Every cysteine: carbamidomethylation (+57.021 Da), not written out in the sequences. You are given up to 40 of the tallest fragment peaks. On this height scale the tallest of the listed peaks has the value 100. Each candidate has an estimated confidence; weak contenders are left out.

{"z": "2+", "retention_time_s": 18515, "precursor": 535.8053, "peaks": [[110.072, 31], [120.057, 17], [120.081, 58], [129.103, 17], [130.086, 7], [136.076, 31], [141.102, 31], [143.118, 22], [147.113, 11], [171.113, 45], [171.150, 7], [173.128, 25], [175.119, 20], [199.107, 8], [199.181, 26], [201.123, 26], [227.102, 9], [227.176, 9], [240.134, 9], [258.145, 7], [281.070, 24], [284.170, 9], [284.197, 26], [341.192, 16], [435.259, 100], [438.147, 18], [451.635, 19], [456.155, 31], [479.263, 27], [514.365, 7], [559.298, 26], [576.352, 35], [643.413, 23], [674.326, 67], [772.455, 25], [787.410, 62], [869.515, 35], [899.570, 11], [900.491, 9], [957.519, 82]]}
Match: IGLLDAFGHK
Chance of being right: 0.99
PTMs: none | Chemical formula: C50H79N13O13 | Mass error: +3.7 ppm | Matched intensity: 51% | Bond coverage: 8 of 9 | Organism: Homo sapiens | Measured neutral mass: 1069.596 Da | Residues the ladder does not order: A6-F7
Peak labels: 147.113 y1 | 284.170 y2 | 341.192 y3 | 559.298 y5 | 674.326 y6 | 787.410 y7 | 900.491 y8 | 957.519 y9 | 479.263 y9^2 | 171.113 b2 | 284.197 b3 | 129.103 y1-H2O | 130.086 y1-NH3 | 143.118 a2 | 199.181 LL-CO internal | 227.176 LL internal | 110.072 immonium H | 120.081 immonium F

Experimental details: Sample: Homo sapiens. Kinases were enriched with multidrug inhibitor beads from human samples and analysed on a 2 m monolithic silica-C18 column to discover kinase peptides. The runs were used to build a reference spectral library for kinase detection by parallel reaction monitoring. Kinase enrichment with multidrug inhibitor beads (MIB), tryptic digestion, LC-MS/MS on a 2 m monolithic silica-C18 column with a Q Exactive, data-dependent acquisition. Sample details: extract: multidrug inhibitor bead kinase enrichment; method: 2 m monolithic silica-C18 column, Q Exactive. Fragmentation mode: HCD.